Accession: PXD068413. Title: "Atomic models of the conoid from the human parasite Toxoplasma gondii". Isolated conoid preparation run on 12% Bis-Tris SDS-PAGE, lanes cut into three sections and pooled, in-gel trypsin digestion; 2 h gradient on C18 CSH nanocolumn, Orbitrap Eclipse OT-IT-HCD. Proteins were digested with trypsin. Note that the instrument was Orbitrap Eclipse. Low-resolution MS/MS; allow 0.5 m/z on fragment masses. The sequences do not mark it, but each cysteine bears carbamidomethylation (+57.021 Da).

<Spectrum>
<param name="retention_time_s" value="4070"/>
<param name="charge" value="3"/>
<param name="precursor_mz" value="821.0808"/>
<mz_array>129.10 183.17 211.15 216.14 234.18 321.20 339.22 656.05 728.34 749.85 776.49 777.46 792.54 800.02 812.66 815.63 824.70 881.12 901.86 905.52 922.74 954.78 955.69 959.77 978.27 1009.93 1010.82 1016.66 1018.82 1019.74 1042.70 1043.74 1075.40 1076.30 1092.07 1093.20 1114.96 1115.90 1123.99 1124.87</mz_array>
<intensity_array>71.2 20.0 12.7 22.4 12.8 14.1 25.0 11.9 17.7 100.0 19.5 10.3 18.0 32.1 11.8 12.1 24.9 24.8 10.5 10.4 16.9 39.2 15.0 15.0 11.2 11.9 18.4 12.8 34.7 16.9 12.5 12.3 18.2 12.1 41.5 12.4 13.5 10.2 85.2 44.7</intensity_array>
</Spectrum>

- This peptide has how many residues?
  The peptide is 22 residues long.

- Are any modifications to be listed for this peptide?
  Yes, namely oxidation on M10.

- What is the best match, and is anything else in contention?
  * SKPLQFISEM(ox)LEHEGPTSLSSK (high)

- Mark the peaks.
  y20^3+ (749.85), y20^2+ (1123.99), y1-18 (129.10), y17^2+ (954.78), y18^2+ (1018.82), y15^2+ (824.70), y16^2+ (881.12), b2 (216.14), y8 (776.49), y19^2+ (1075.40), y3 (321.20), y2 (234.18), y10 (1042.70), y9 (905.52), y8 M+1 (777.46)

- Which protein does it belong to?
  Rhoptry metalloprotease toxolysin TLN1 (TLN1, S8G9G0), residues 350 to 371.

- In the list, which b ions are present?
  b2.